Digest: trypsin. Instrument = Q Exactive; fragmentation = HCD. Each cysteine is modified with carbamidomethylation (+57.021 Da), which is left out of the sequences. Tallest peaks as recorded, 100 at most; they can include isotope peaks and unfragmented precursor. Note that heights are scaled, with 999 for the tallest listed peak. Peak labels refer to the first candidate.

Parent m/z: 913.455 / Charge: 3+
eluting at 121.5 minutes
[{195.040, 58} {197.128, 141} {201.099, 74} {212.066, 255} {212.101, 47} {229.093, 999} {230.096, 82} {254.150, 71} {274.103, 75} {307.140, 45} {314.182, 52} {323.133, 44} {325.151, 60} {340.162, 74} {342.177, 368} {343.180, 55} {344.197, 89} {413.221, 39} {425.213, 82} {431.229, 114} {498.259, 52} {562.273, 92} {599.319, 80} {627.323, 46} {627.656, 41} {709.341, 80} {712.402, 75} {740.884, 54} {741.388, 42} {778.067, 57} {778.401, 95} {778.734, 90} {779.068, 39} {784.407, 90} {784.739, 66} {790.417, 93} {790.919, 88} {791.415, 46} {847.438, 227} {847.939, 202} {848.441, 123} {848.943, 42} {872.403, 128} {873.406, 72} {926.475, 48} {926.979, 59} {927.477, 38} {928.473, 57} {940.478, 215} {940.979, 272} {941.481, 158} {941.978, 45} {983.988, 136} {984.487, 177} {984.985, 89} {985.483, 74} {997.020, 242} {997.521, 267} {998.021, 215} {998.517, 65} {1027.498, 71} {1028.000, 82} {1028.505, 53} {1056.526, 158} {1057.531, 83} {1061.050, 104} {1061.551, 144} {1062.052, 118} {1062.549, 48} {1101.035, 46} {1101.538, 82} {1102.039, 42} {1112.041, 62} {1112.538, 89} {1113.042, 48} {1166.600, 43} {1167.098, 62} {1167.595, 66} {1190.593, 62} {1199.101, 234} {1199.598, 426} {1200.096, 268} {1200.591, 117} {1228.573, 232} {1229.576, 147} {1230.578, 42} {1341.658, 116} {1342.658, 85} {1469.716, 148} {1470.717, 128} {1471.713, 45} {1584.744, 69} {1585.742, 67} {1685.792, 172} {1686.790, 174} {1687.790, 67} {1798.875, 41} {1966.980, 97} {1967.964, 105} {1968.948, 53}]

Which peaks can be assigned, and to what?
internal PV at 197.128, a2 at 201.099, b2-NH3 at 212.066, b2 at 229.093, b2 M+1 at 230.096, internal TDG at 274.103, a3 at 314.182, b3-NH3 at 325.151, b3 at 342.177, b3 M+1 at 343.180, internal PVF at 344.197, y3 at 425.213, internal PVFS at 431.229, internal PAITD at 498.259, y4 at 562.273, internal PVFSPA at 599.319, y5 at 709.341, y6 at 872.403, y6 M+1 at 873.406, y18++ at 983.988, y18++ M+1 at 984.487, y18++ M+2 at 984.985, y18++ M+3 at 985.483, y19++ at 1027.498, y19++ M+1 at 1028.000, y19++ M+2 at 1028.505, y8 at 1056.526, y8 M+1 at 1057.531, y20++ at 1101.035, y20++ M+1 at 1101.538, y20++ M+2 at 1102.039, y22-NH3++ at 1190.593, y22++ at 1199.101, y22++ M+1 at 1199.598, y22++ M+2 at 1200.096, y22++ M+3 at 1200.591, y10 at 1228.573, y10 M+1 at 1229.576, y10 M+2 at 1230.578, y11 at 1341.658, y11 M+1 at 1342.658, y13 at 1469.716, y13 M+1 at 1470.717, y13 M+2 at 1471.713, y14 at 1584.744, y14 M+1 at 1585.742, y15 at 1685.792, y15 M+1 at 1686.790, y15 M+2 at 1687.790, y16 at 1798.875, y18 at 1966.980

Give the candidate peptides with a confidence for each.
1) NNIPVFSPAITDGAIGDAIYFHSYR - 99%

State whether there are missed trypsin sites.
No missed sites.

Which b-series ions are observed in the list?
b2 and b3.

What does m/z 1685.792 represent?
The peak at m/z 1685.792 is assigned to y15, which represents the last 15 residues (TDGAIGDAIYFHSYR), charge 1+.

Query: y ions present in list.
y3, y4, y5, y6, y8, y10, y11, y13, y14, y15, y16, y18, y19, y20 and y22.